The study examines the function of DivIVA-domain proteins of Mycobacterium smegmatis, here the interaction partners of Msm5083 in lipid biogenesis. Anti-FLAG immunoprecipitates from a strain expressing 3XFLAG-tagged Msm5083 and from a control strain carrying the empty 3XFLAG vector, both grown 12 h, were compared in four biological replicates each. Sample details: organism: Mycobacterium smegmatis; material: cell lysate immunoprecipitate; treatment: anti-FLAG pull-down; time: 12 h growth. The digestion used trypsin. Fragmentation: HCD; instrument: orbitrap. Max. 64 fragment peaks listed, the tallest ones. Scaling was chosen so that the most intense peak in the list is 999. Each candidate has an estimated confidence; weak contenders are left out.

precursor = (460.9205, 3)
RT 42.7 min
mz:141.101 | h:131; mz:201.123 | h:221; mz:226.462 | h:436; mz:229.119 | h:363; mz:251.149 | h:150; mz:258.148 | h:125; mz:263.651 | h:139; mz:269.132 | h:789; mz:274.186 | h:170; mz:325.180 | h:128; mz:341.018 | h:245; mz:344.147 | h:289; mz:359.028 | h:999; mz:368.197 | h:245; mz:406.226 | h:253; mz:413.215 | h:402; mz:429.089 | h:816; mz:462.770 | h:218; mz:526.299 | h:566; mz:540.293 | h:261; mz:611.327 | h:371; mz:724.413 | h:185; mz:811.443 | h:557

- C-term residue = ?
  Residue: arginine (R).

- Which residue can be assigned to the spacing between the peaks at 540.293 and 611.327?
  The gap is 71.034, which matches alanine (A), residue mass 71.037.

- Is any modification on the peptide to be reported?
  The answer is no.

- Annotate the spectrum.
  274.186 = y2 +VR, 540.293 = y4 +HE, 611.327 = y5 +A, 724.413 = y6 +L, 811.443 = y7 +S, 406.226 = y7²⁺, 462.770 = y8²⁺ +L, 229.119 = b2 +LD, 344.147 = b3 +D, 201.123 = a2

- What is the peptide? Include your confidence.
  LDDLLSLAHEVR
P(correct): 99%

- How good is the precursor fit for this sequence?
  The calculated m/z is 460.9209, so the error is -0.9 ppm.

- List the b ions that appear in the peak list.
  b2 and b3.

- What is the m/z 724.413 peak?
  The m/z 724.413 peak is y6, meaning the last 6 residues (LAHEVR), charge 1+.